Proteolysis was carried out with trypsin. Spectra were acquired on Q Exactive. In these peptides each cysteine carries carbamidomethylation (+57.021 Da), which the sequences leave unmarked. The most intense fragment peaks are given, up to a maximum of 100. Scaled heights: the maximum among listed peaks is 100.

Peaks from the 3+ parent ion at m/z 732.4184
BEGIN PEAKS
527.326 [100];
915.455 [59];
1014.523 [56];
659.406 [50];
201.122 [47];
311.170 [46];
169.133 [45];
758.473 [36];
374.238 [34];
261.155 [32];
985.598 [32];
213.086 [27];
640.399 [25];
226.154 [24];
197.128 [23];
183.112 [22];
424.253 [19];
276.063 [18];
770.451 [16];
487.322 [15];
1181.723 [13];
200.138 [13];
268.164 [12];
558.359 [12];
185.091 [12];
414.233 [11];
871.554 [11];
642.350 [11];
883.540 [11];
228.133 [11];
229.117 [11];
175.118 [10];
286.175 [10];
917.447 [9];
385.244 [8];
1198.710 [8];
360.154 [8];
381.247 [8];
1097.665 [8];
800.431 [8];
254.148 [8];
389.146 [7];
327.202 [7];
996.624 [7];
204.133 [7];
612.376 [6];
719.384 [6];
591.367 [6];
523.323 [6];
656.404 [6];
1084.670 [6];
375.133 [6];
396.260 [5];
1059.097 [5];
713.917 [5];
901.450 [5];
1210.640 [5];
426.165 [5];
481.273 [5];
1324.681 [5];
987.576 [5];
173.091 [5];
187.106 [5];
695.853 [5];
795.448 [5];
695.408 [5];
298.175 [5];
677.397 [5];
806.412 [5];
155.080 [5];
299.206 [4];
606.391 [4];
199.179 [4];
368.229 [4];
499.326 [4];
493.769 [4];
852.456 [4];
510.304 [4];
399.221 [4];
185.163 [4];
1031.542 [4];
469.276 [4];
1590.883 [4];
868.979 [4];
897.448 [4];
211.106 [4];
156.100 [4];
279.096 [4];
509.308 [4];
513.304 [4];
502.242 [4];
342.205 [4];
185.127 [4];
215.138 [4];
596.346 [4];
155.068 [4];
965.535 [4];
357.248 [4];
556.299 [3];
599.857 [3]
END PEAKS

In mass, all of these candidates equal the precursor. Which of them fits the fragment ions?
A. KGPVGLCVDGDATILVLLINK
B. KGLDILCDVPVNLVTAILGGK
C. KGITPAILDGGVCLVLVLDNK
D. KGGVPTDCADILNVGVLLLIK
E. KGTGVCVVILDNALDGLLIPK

Best fit: B
Matching b and y ions: 3 for A, 21 for B, 2 for C, 0 for D and 2 for E.

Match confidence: near certain
Identified fragments: {"204.133": "y2", "261.155": "y3", "374.238": "y4", "487.322": "y5", "558.359": "y6", "659.406": "y7", "758.473": "y8", "871.554": "y9", "985.598": "y10", "1084.670": "y11", "1181.723": "y12", "591.367": "y12 2+", "299.206": "b3", "414.233": "b4", "640.399": "b6", "800.431": "b7", "915.455": "b8", "1014.523": "b9", "1210.640": "b11", "1324.681": "b12", "719.384": "b13 2+", "187.106": "y2-NH3", "509.308": "b5-H2O", "897.448": "b8-H2O", "155.080": "internal-TA-H2O", "169.133": "internal-VP-CO", "173.091": "internal-TA", "183.112": "internal-VT-H2O", "185.127": "internal-AI", "197.128": "internal-VP", "200.138": "internal-NL-CO", "201.122": "internal-VT", "228.133": "internal-NL", "268.164": "internal-TAI-H2O", "276.063": "internal-CD", "286.175": "internal-TAI", "311.170": "internal-PVN", "327.202": "internal-VNL", "375.133": "internal-CDV", "385.244": "internal-LVTA", "389.146": "internal-LCD", "399.221": "internal-GLDI", "424.253": "internal-PVNL", "523.323": "internal-PVNLV"}
Further peaks fit a co-eluting peptide: EVPDFPKPGILFYDITTLLKDPAALR [z=4] - y1 175.118, b2 229.117, y5 527.326, y6 642.350, y7 770.451, y10 1097.665, y11 1198.710